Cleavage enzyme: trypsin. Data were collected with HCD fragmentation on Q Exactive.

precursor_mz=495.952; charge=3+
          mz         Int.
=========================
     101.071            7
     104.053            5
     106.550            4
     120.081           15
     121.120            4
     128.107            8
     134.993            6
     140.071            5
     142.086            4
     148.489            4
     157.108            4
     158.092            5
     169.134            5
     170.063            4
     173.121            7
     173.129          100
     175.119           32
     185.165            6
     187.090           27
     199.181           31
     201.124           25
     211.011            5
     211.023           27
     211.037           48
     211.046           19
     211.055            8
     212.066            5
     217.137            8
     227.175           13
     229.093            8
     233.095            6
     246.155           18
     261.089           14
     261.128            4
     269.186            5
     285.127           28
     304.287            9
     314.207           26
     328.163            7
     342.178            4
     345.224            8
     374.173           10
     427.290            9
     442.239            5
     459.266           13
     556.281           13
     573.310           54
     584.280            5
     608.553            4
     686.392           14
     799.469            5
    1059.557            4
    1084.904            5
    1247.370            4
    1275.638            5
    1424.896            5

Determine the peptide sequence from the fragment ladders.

For precursor m/z 495.952 and charge 3+: neutral mass 1484.834 Da.

In the y series, reading runs from the C-terminus and begins at water plus a proton (19.018):
y1 175.119: +156.101 = R
y2 246.155: +71.036 = A
y3 345.224: +99.069 = V
y4 459.266: +114.042 = N
y5 573.310: +114.044 = N
y6 686.392: +113.082 = L/I
y7 799.469: +113.077 = L/I
y9 1059.557: +260.088 = perhaps E + M (order unknown)
Step from the final y ion to the whole peptide (MH+): 426.28 = a gap (residues unknown)

We read the b series from the N-terminus, starting from a proton (1.007):
b2 201.124: +200.117 = perhaps L/I + S, or T + V (order unknown)
b3 314.207: +113.083 = L/I
b4 427.290: +113.083 = L/I

Together the steps give [200.117 Da]LL[260.088 Da]LLNNVAR, with each open stretch written as its mass. L is written for L/I.

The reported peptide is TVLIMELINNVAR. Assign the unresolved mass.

The gap of 200.117 is TV, calculated 200.116.
The gap of 260.088 is ME, calculated 260.083.
Total: 1484.838 Da calculated, 1484.834 Da from the precursor.

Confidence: near certain
Peak identities: Imm-M 104.05; y1-H2O+ 157.11; y1-NH3+ 158.09; a2+ 173.13; y1+ 175.12; int(LI-CO) 199.18; b2+ 201.12; int(LI) 227.18; int(NN) 229.09; int(ME-CO) 233.10; y2+ 246.16; int(ME) 261.09; b3+ 314.21; int(NNV) 328.16; int(INN) 342.18; y3+ 345.22; int(IME) 374.17; b4+ 427.29; y4-NH3+ 442.24; y4+ 459.27; y5-NH3+ 556.28; y5+ 573.31; y6+ 686.39; y7+ 799.47; y9+ 1059.56